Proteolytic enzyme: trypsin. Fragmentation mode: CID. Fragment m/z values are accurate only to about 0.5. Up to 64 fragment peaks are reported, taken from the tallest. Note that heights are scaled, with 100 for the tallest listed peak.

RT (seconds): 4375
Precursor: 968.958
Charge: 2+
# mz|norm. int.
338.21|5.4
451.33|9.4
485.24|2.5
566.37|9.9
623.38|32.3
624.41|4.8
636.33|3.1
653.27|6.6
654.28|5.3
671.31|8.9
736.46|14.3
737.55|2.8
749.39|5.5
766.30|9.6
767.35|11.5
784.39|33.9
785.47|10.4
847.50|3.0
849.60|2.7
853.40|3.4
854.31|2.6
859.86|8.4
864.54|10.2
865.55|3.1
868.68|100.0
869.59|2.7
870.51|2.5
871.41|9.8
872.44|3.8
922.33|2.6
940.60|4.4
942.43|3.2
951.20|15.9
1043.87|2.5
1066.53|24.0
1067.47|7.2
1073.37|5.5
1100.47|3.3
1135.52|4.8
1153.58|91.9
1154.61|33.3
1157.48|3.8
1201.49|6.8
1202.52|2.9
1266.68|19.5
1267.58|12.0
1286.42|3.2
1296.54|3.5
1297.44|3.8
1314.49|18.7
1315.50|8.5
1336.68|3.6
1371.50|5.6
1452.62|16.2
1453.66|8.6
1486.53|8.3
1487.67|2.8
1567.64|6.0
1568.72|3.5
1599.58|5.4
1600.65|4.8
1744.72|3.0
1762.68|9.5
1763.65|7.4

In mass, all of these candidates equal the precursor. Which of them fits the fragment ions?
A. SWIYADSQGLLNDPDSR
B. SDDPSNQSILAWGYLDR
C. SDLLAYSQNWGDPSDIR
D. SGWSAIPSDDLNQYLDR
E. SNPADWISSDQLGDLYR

Answer: E
How many b and y ions match? 4 for A, 5 for B, 1 for C, 3 for D and 23 for E.

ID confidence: confident
Marked peaks: 338.21 = y2, 451.33 = y3, 485.24 = b5, 566.37 = y4, 623.38 = y5, 624.41 = y5 M+1, 653.27 = b6-H2O, 671.31 = b6, 736.46 = y6, 737.55 = y6 M+1, 766.30 = b7-H2O, 767.35 = b7-NH3, 784.39 = b7, 785.47 = b7 M+1, 847.50 = y7-NH3, 853.40 = b8-H2O, 864.54 = y7, 865.55 = y7 M+1, 868.68 = y15^2+, 871.41 = b8, 872.44 = b8 M+1, 1066.53 = y9, 1067.47 = y9 M+1, 1073.37 = b10, 1135.52 = y10-H2O, 1153.58 = y10, 1154.61 = y10 M+1, 1201.49 = b11, 1202.52 = b11 M+1, 1266.68 = y11, 1267.58 = y11 M+1, 1296.54 = b12-H2O, 1314.49 = b12, 1315.50 = b12 M+1, 1452.62 = y12, 1453.66 = y12 M+1, 1486.53 = b14, 1487.67 = b14 M+1, 1567.64 = y13, 1568.72 = y13 M+1, 1744.72 = b16-H2O, 1762.68 = b16, 1763.65 = b16 M+1